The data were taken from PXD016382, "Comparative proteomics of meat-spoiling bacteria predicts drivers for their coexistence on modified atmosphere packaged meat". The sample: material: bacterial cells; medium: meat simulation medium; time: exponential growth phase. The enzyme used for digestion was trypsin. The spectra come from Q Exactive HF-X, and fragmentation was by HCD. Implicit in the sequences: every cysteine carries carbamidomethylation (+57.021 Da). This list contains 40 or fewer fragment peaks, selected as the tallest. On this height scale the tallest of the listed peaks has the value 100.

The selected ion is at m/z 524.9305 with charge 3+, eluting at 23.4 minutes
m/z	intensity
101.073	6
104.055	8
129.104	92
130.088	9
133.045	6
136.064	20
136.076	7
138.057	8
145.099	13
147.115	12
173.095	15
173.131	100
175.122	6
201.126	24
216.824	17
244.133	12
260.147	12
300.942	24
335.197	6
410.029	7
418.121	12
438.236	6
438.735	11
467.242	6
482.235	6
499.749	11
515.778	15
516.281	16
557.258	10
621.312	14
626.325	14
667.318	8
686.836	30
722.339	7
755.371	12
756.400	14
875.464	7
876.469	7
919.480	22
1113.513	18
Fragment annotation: {"101.073": "immonium Q", "104.055": "immonium M", "129.104": "y1-H2O", "130.088": "y1-NH3", "136.076": "immonium Y", "147.115": "y1", "173.131": "a2", "201.126": "b2", "244.133": "internal KN(deam)", "260.147": "internal MK", "335.197": "y3", "499.749": "y8++", "557.258": "y9++", "621.312": "y10++", "626.325": "y5", "686.836": "y11++", "755.371": "y6", "1113.513": "y9"}
Hits:
* TVMKN(deam)DKEYQTSK (confidence 99%)
Mods: deamidation on N5
Elemental formula: C66H109N17O25S
Monoisotopic mass: 1571.7501 Da
Intensity explained: 61%
Bonds covered: 8 of 12
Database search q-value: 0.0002
Measured neutral mass: 1571.770 Da
Order not fixed by the main ion series: T1-V2, D6-K7, Y9-Q10, T11-S12